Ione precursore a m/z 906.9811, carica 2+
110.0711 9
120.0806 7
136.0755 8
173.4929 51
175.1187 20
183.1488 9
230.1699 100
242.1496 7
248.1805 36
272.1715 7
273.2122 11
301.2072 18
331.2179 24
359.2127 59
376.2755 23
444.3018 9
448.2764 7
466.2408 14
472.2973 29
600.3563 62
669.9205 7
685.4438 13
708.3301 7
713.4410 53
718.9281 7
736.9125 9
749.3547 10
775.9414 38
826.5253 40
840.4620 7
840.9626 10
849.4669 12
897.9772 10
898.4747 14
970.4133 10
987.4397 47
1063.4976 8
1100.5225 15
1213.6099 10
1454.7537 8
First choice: (tmt)-EIQIIPLQRDDED
P(correct): 0.99
Chemical formula: C75[13C]4H130N19[15N]O28; Calculated mass: 1811.9468 Da; Mass error: +0.5 ppm; Share of listed intensity explained: 67%; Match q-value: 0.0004; Taxon: Sus scrofa; Order not fixed by the main ion series: P6-D11
Ion assignments: 987.4397 (y8), 1100.5225 (y9), 1213.6099 (y10), 1454.7537 (y12), 359.2127 (b1), 472.2973 (b2), 600.3563 (b3), 713.4410 (b4), 826.5253 (b5), 775.9414 (b11++), 840.4620 (b12++), 970.4133 (y8-NH3), 331.2179 (a1), 444.3018 (a2), 685.4438 (a4), 897.9772 (prec-H2O++), 898.4747 (prec-NH3++), 242.1496 (internal IQ), 230.1699 (intact tag), 840.9626 (b12++ iso1)

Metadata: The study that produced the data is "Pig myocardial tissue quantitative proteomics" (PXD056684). The sample derives from Sus scrofa domesticus. Digestion of the proteins employed trypsin. Mass spectrometer: Orbitrap Fusion. Fragmentation method: HCD.